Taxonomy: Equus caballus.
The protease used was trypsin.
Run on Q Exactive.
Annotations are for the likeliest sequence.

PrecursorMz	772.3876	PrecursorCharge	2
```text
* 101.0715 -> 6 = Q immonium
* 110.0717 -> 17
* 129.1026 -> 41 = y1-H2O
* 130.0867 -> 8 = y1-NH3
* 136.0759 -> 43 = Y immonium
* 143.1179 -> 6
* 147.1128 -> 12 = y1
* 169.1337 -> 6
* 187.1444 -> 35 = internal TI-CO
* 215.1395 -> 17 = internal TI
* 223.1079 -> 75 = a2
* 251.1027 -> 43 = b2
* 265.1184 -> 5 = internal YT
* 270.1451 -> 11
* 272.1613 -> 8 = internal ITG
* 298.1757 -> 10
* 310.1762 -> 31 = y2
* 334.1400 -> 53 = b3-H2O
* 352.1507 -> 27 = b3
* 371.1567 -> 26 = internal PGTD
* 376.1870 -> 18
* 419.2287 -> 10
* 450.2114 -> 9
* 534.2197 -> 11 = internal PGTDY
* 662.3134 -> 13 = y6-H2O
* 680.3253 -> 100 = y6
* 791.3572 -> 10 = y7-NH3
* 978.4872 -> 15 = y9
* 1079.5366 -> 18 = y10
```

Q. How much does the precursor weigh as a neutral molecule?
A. Mass (neutral) 1542.761 Da, computed as (m/z − 1.00728) × 2.

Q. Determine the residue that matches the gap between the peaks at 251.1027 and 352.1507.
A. A gap of 101.0480 fits threonine (T), residue mass 101.0477.

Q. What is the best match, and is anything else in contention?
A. {"SYTITGLQPGTDYK": "firm, 99%"}

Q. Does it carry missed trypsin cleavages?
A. No.

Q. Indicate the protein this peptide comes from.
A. Fibronectin (FN1, Q28377), residues 1958 to 1971.